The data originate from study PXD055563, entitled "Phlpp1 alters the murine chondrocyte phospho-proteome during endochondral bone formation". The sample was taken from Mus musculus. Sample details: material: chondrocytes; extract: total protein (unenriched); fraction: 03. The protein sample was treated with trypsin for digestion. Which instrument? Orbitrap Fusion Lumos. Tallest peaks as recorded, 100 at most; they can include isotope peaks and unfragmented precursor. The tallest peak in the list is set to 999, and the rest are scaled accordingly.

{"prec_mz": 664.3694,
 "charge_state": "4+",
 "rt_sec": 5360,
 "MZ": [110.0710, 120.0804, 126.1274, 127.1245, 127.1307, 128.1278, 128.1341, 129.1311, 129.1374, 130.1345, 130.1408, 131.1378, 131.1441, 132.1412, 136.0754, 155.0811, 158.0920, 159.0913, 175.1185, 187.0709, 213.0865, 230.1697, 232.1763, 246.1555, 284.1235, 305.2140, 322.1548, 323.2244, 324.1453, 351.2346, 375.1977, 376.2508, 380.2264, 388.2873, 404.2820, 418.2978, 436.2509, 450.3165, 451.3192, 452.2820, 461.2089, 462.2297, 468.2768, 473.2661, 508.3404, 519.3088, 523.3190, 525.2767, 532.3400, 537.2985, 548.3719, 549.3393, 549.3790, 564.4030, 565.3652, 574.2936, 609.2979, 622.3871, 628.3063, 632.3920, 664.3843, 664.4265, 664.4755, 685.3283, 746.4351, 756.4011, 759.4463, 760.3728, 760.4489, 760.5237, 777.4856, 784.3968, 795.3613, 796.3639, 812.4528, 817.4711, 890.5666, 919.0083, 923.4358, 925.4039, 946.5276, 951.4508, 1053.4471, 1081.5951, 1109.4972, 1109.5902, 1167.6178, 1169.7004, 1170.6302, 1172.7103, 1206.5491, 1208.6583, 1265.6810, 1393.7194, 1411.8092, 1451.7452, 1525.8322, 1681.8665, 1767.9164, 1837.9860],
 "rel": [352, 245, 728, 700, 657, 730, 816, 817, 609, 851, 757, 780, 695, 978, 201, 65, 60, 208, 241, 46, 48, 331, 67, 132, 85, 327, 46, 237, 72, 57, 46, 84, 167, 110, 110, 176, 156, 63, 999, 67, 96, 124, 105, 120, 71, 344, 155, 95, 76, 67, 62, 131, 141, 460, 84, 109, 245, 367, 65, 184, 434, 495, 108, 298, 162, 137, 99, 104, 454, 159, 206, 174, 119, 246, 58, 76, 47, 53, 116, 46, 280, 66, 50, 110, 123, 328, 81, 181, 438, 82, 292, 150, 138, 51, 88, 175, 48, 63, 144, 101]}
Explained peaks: 110.0710 is imm H | 126.1274 is reporter ion | 127.1245 is reporter ion | 127.1307 is reporter ion | 128.1278 is reporter ion | 128.1341 is reporter ion | 129.1311 is reporter ion | 129.1374 is reporter ion | 130.1345 is reporter ion | 130.1408 is reporter ion | 131.1378 is reporter ion | 131.1441 is reporter ion | 132.1412 is reporter ion | 159.0913 is imm W | 284.1235 is int(APD) | 305.2140 is intact tag | 351.2346 is y3^2+ | 404.2820 is b1 | 451.3192 is y1 | 519.3088 is b2 | 564.4030 is y2 | 632.3920 is b3 | 746.4351 is b4 | 817.4711 is b5 | 1411.8092 is y9 | 1767.9164 is b14 | 1837.9860 is y13
Proposed peptide: (+304.21)-VDINAPDVDVRGPDWHLK(+304.21), 0.99
Mods: a TMTpro tag on the N-terminus and a TMTpro tag on K18 | Elemental formula: C107[13C]14H190N28[15N]4O34 | Explained intensity: 54% | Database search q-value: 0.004 | From protein: AHNAK nucleoprotein (Ahnak, E9Q616) | Measured neutral mass: 2653.448 Da | Residues the ladder does not order: P6-D9, V10-D14